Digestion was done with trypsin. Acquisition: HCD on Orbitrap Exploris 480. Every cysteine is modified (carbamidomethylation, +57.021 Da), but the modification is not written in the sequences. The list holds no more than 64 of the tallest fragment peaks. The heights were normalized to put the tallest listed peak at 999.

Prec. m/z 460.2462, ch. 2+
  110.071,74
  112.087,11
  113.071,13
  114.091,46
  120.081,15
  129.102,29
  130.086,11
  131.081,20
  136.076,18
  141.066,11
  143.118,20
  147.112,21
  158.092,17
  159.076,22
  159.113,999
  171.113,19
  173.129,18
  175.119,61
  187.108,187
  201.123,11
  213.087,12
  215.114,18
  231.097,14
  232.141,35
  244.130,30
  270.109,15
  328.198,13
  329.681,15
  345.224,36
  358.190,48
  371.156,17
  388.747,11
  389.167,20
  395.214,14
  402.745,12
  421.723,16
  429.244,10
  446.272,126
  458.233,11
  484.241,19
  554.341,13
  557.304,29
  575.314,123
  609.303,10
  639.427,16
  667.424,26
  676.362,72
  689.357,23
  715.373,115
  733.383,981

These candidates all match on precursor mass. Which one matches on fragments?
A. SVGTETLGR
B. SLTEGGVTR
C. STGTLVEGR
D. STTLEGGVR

A = SVGTETLGR.

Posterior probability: 99%
Peak labels: a2 = 159.11, y7 = 733.38, b2 = 187.11, y4 = 446.27, y5 = 575.31, y7-H2O = 715.37, y6 = 676.36, y1 = 175.12, y7-H2O^2 = 358.19, y3 = 345.22, y2 = 232.14, b3 = 244.13, y5-H2O = 557.30, GT internal = 159.08, LG-CO internal = 143.12, GT-CO internal = 131.08, GTET internal = 389.17, LG internal = 171.11, y2-NH3 = 215.11, y1-NH3 = 158.09, y6-H2O^2 = 329.68, TE internal = 231.10, y3-NH3 = 328.20, TE-H2O internal = 213.09, GT-H2O internal = 141.07, immonium R-NH3 = 112.09, y4-NH3 = 429.24